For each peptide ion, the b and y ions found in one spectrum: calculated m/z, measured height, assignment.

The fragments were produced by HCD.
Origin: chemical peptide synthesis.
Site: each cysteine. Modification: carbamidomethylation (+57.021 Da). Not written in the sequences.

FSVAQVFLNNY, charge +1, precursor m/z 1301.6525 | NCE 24
334.1761 30 b3
405.2133 50 b4
410.1670 120 y3
523.2511 80 y4
533.2719 280 b5
632.3402 999 b6
670.3195 679 y5
769.3879 350 y6
779.4086 719 b7
892.4927 789 b8
897.4465 240 y7
968.4836 240 y8
1006.5356 599 b9
1067.5520 70 y9
1120.5786 589 b10

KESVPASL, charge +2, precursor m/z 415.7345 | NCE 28
132.1019 789 y1
219.1339 999 y2
258.1448 130 b2
271.1526 140 b5 2+
290.1711 30 y3
306.6712 30 b6 2+
345.1768 40 b3
350.1872 70 b7 2+
387.2238 330 y4
444.2453 579 b4
541.2980 30 b5
612.3351 609 b6
699.3672 390 b7

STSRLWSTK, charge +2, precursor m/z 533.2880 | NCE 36
147.1128 999 y1
189.0870 280 b2
248.1605 619 y2
335.1925 440 y3
432.2201 280 b4
489.7720 60 y8 2+
521.2719 70 y4
545.3042 300 b5
731.3835 609 b6
818.4155 579 b7
877.4890 280 y7
919.4632 390 b8

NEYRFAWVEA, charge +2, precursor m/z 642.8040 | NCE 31
219.0975 110 y2
244.0928 60 b2
318.1660 40 y3
391.1850 20 b6 2+
484.2247 70 b7 2+
504.2453 20 y4
533.7589 50 b8 2+
563.2573 70 b4
598.2802 10 b9 2+
710.3256 40 b5
781.3628 380 b6
878.4519 30 y7
967.4421 999 b7
1041.5153 130 y8
1066.5105 539 b8
1195.5531 20 b9

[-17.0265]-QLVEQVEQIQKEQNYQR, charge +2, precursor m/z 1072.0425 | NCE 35
175.1190 300 y1
225.1234 50 b2
303.1775 180 y2
324.1918 999 b3
453.2344 759 b4
466.2408 210 y3
547.2729 10 y8 2+
580.2838 260 y4
581.2930 629 b5
603.8149 30 y9 2+
667.8442 40 y10 2+
680.3614 549 b6
708.3423 509 y5
732.3655 60 y11 2+
781.8997 60 y12 2+
782.4043 60 b13 2+
809.4039 100 b7
837.3849 619 y6
845.9290 50 y13 2+
910.4503 50 y14 2+
937.4625 20 b8
959.9845 20 y15 2+
965.4799 539 y7
1050.5466 40 b9
1093.5385 799 y8
1206.6226 480 y9
1334.6812 380 y10
1435.7427 30 b12
1463.7238 609 y11
1562.7921 240 y12
1563.8013 240 b13
1690.8507 60 y13
1819.8933 30 y14